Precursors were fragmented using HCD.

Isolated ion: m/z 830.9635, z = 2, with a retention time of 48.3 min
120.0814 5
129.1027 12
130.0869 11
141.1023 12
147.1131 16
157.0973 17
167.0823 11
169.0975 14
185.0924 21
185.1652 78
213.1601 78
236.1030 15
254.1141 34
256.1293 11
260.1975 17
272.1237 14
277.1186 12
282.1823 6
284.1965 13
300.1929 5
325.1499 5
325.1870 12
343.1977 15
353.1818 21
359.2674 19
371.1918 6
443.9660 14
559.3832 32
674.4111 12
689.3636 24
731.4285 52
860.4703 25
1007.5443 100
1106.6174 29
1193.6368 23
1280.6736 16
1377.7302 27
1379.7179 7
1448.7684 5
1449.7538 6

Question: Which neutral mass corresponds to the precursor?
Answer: Mass (neutral) 1659.912 Da, computed as (m/z − 1.00728) × 2.

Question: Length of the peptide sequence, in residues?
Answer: Length: 16 residues.

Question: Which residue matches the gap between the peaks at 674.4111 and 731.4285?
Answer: The step is 57.0174; glycine (G) has residue mass 57.0215 and matches it.

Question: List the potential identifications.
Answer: LVAPSSVFEGDSIVLK
Reliability: 99%
Runners-up: none close

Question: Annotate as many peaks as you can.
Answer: y(1) +K 147.1131, y(2) +L 260.1975, y(3) +V 359.2674, y(5) +SI 559.3832, y(6) +D 674.4111, y(7) +G 731.4285, y(8) +E 860.4703, y(9) +F 1007.5443, y(10) +V 1106.6174, y(11) +S 1193.6368, y(12) +S 1280.6736, y(13) +P 1377.7302, y(13)++ 689.3636, y(14) +A 1448.7684, b(2) +LV 213.1601, b(3) +A 284.1965, y(1)-H2O 129.1027, y(1)-NH3 130.0869, a(2) 185.1652, internal AP-CO 141.1023, internal PS-CO 157.0973, internal PS-H2O 167.0823, internal AP 169.0975, internal PS 185.0924, internal PSS-H2O 254.1141, internal APS 256.1293, internal PSS 272.1237, internal FE 277.1186, internal SIV-H2O 282.1823, internal SIV 300.1929, internal PSSV 371.1918, Imm-F 120.0814

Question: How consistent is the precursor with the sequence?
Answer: The calculated m/z comes out at 830.9614, for an error of +2.5 ppm.

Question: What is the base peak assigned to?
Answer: You are looking at y(9) at m/z 1007.5443, which corresponds to the last 9 residues (FEGDSIVLK), charge 1+.